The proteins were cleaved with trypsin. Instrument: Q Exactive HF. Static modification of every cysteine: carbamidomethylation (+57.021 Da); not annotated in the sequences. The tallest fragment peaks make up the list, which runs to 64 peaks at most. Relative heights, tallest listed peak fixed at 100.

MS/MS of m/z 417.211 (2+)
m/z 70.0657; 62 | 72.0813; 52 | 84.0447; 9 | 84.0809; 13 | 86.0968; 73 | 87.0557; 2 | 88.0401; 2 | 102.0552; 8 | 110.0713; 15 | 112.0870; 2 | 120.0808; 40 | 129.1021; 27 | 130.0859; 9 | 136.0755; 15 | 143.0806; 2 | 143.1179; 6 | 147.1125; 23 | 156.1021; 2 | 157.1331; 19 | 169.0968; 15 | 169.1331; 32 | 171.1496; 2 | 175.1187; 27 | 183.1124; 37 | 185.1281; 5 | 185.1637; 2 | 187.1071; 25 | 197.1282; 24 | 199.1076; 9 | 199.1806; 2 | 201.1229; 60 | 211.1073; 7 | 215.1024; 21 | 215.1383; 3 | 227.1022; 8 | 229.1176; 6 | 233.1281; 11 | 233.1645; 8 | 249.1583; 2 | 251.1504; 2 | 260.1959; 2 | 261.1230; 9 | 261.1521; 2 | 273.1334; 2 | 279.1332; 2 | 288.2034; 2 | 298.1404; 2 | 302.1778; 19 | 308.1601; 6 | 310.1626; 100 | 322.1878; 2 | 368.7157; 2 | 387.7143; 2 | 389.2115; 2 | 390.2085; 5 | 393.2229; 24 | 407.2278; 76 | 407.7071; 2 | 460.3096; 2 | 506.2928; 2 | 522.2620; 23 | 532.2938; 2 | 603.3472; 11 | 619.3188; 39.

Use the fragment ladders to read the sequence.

Precursor m/z 417.211 at 2+ works out to 832.407 Da neutral mass.

y ions in order from the C-terminus, measured from water plus a proton (19.018):
y1 175.1187: +156.1009 = R
y2 322.1878: +147.0691 = F
y3 393.2229: +71.0351 = A
y4 522.2620: +129.0391 = E
y5 619.3188: +97.0568 = P
Delta (MH+ - last y): 214.10 = tentatively D + V, order unknown

Reading, N- to C-terminus: [214.10 Da]PEAFR (unresolved stretches are given as masses).

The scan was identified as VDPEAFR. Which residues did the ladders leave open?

214.10 Da is VD, whose residues add up to 214.095.
Peptide mass: 832.408 Da (calculated).

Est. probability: 99%
Peak identities:
310.1626 → y5(2+)
70.0657 → Imm-P
72.0813 → Imm-V
120.0808 → Imm-F
619.3188 → y5
175.1187 → y1
187.1071 → a2
393.2229 → y3
522.2620 → y4
215.1024 → b2
199.1076 → PE-28 internal
84.0447 → Imm-E-18
227.1022 → PE internal
102.0552 → Imm-E
88.0401 → Imm-D
112.0870 → Imm-R-17
322.1878 → y2
298.1404 → PEA internal